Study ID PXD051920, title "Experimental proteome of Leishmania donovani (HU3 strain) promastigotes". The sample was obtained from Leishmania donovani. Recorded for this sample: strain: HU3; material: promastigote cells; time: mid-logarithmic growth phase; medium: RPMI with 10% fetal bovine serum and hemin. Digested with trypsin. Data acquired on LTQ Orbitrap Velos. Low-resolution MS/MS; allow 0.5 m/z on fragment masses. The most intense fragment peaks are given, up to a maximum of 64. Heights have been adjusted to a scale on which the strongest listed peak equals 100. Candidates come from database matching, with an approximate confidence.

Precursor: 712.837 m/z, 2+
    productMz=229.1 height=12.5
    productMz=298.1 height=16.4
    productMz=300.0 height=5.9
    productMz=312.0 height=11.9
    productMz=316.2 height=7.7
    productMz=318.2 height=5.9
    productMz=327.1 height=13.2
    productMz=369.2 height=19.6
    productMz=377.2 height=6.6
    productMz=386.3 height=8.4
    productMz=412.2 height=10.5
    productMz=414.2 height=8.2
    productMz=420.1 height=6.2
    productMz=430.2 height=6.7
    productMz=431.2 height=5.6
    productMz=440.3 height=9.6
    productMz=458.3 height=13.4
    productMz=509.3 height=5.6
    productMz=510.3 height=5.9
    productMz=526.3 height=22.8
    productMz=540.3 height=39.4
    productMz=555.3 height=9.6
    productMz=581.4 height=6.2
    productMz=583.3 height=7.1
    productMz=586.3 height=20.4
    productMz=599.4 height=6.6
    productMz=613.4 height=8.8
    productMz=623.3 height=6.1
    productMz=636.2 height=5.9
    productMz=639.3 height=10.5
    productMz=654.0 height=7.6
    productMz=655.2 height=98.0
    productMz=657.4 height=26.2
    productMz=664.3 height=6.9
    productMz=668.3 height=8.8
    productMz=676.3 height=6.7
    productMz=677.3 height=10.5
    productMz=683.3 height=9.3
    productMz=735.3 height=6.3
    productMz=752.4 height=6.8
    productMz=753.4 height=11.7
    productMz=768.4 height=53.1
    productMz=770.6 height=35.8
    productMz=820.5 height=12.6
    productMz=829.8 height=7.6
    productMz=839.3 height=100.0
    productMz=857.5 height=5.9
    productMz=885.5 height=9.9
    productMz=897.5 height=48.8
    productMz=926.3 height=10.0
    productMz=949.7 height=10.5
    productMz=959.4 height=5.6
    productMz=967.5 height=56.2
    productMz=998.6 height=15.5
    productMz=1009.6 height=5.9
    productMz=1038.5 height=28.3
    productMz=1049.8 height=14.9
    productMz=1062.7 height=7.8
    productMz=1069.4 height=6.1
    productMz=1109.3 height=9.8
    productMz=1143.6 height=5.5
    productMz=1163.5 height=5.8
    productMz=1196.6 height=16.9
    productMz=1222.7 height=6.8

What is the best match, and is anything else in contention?
DLSAAQAIDYDDK
Certainty: secure, 99%

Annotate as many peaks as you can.
377.2 y3, 540.3 y4, 655.2 y5, 768.4 y6, 839.3 y7, 967.5 y8, 1038.5 y9, 555.3 y10^2, 1196.6 y11, 229.1 b2, 316.2 b3, 458.3 b5, 586.3 b6, 657.4 b7, 770.6 b8, 885.5 b9, 1163.5 b11, 298.1 b3-18, 369.2 b4-18, 440.3 b5-18, 639.3 b7-18, 752.4 b8-18, 753.4 b8-17, 430.2 a5, 857.5 a9

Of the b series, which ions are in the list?
b2, b3, b5, b6, b7, b8, b9 and b11.